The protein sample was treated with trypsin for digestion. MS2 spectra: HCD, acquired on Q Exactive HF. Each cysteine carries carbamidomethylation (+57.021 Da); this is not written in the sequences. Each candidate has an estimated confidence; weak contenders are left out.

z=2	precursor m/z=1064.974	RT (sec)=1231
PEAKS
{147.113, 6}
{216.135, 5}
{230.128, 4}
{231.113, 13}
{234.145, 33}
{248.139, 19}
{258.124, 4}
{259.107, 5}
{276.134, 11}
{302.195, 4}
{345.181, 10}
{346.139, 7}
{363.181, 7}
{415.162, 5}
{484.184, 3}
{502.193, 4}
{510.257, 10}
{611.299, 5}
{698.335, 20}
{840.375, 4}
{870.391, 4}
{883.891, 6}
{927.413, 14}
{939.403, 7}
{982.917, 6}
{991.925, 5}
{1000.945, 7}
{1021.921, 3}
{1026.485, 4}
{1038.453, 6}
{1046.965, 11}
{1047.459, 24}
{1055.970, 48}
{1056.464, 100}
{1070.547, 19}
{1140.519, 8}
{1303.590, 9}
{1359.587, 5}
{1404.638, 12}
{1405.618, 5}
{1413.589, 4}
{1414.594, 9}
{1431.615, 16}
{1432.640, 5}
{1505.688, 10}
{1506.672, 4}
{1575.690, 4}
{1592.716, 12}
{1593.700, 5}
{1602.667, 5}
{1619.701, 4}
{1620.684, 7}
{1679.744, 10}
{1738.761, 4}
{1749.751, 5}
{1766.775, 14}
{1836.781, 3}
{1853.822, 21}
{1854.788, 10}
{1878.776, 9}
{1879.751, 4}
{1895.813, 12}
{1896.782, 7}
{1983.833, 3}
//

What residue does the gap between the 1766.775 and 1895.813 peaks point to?
Observed difference: 129.038. Matching residue: glutamate (E). Residue mass: 129.043.

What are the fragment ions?
ion	m/z
y1	147.113
y2	234.145
y4	510.257
y5	611.299
y6	698.335
y8	870.391
y9	1026.485
y10	1140.519
y11	1303.590
y12	1404.638
y13	1505.688
y14	1592.716
y15	1679.744
y15²⁺	840.375
y17	1853.822
y17²⁺	927.413
y18²⁺	1000.945
b2	276.134
b13	1431.615
b15	1619.701
b16	1766.775
b16²⁺	883.891
b17	1895.813
b18²⁺	991.925
y2-H2O	216.135
y3-H2O	345.181
y14-NH3	1575.690
y17-NH3	1836.781
b2-H2O	258.124
b2-NH3	259.107
b3-NH3	346.139
b13-H2O	1413.589
b13-NH3	1414.594
b15-NH3	1602.667
b16-NH3	1749.751
b17-NH3	1878.776
b17-H2O²⁺	939.403
b18-H2O²⁺	982.917
a2	248.139
a16	1738.761
precursor-H2O²⁺	1055.970
precursor-NH3²⁺	1056.464

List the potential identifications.
QFSSSSTTYNRGDSTFESK, probability 99%

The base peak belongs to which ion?
The peak at m/z 1056.464 is precursor-NH3²⁺: the whole peptide after loss of ammonia.

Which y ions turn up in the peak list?
y1, y2, y4, y5, y6, y8, y9, y10, y11, y12, y13, y14, y15, y17 and y18.

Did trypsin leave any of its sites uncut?
1, on the C-terminal side of R11.

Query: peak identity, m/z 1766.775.
You are looking at b16 at m/z 1766.775, which corresponds to the first 16 residues (QFSSSSTTYNRGDSTF), charge 1+.